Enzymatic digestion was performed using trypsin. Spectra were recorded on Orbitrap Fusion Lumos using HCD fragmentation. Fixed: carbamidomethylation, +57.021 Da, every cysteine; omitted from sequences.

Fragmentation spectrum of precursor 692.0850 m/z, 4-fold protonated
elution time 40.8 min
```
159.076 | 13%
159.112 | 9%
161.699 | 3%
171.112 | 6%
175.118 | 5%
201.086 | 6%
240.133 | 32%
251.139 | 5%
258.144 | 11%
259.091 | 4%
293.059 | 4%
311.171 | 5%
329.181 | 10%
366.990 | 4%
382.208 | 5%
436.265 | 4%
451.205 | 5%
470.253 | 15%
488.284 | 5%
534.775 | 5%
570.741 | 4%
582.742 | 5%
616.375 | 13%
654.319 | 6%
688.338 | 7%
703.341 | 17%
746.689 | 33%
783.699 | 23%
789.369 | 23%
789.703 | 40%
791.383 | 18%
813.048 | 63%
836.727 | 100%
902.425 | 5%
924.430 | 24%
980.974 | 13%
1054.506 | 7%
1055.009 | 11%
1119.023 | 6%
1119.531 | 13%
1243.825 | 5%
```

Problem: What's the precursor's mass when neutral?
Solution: 2764.311 Da, from (m/z − 1.00728) × 4.

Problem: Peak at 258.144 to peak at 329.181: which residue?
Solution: Spacing 71.037 -> alanine (A), residue mass 71.037.

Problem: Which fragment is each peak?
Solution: 159.076 (b2), 171.112 (int(VA)), 175.118 (y1), 201.086 (int(AE)), 240.133 (b3-H2O), 258.144 (b3), 259.091 (int(EE)), 311.171 (b4-H2O), 329.181 (b4), 382.208 (b5-H2O), 451.205 (int(HANQ)), 470.253 (y8++), 488.284 (y4), 534.775 (y9++), 616.375 (y5), 654.319 (y17+++), 703.341 (y18+++), 789.369 (y20+++), 789.703 (y20+++ 13C), 791.383 (y14++), 813.048 (y21+++), 836.727 (y22+++), 924.430 (y16++), 980.974 (y17++), 1054.506 (y18++), 1055.009 (y18++ 13C), 1119.023 (y19++), 1119.531 (y19++ 13C)

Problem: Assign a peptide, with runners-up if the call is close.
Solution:
1. ASVAAEEFLEHANQEAEHADKLAER - 99%